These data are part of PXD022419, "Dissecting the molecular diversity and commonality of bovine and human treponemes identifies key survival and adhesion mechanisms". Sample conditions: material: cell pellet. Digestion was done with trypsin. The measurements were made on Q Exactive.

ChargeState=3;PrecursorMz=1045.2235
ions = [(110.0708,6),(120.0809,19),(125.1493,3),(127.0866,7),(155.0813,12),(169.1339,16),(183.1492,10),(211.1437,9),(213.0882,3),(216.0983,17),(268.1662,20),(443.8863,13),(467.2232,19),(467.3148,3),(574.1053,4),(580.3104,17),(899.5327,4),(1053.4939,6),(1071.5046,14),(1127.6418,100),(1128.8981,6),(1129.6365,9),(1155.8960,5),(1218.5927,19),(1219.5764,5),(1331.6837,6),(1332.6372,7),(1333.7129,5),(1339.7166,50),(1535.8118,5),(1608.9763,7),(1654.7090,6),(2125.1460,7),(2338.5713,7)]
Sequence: DITHIFNTEFLPLGPVPDPMQAWLILR (prob. 0.90)
Calculated monoisotopic mass: 3132.6470 Da; Precursor error: +0.5 ppm; Matched intensity: 77%; Neutral mass: 3132.649 Da; Residues whose order the peaks leave open: D1-H4, F6-E9, P12-G14, P15-V16, P17-D18, P19-M20, Q21-R27
Identified fragments:
110.0708 Imm-H
120.0809 Imm-F
127.0866 internal GP-CO
155.0813 internal GP
183.1492 internal LP-CO
211.1437 internal LP
213.0882 internal PD
216.0983 internal NT
268.1662 internal PLG
467.2232 b4
580.3104 b5
899.5327 y7
1053.4939 b9-H2O
1071.5046 b9
1127.6418 y9
1218.5927 b10
1331.6837 b11
1339.7166 y11
1535.8118 y13